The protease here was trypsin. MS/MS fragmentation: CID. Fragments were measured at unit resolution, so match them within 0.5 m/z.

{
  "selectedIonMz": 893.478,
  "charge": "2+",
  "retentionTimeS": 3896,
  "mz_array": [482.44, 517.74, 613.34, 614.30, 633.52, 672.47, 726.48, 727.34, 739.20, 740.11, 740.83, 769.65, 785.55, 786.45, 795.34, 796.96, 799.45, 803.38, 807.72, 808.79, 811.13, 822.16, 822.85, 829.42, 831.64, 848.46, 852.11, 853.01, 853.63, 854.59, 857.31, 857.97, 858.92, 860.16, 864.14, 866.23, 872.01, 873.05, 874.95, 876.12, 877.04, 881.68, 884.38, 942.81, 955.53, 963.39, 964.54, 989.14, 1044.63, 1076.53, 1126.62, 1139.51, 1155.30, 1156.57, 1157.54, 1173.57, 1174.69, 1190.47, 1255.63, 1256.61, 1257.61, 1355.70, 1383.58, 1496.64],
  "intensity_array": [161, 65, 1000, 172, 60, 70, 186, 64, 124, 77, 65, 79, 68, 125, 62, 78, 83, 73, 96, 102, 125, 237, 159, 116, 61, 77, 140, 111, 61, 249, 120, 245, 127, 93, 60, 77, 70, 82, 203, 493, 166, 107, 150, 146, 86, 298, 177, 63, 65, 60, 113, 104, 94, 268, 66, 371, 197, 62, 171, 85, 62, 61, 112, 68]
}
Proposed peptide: LGNFVEGNTQIPIIDR
Posterior probability: 0.99
PTMs: none
Molecular formula: C79H128N22O25
Calculated monoisotopic mass: 1784.9421 Da
Backbone bonds with an ion: 7 of 15
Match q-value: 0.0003
Observed mass: 1784.941 Da
Residues whose order the peaks leave open: L1-V5, G7-N8, P12-I13, I14-R16
Peak assignments:
- 613.34: y(5)
- 614.30: y(5) M+1
- 726.48: y(6)
- 727.34: y(6) M+1
- 799.45: y(14)-18(2+)
- 803.38: a(8)
- 854.59: y(7)
- 884.38: precursor-18(2+)
- 955.53: y(8)
- 1126.62: y(10)
- 1156.57: b(11)-17
- 1157.54: b(11)-17 M+1
- 1173.57: b(11)
- 1174.69: b(11) M+1
- 1255.63: y(11)
- 1256.61: y(11) M+1
- 1355.70: a(13)
- 1383.58: b(13)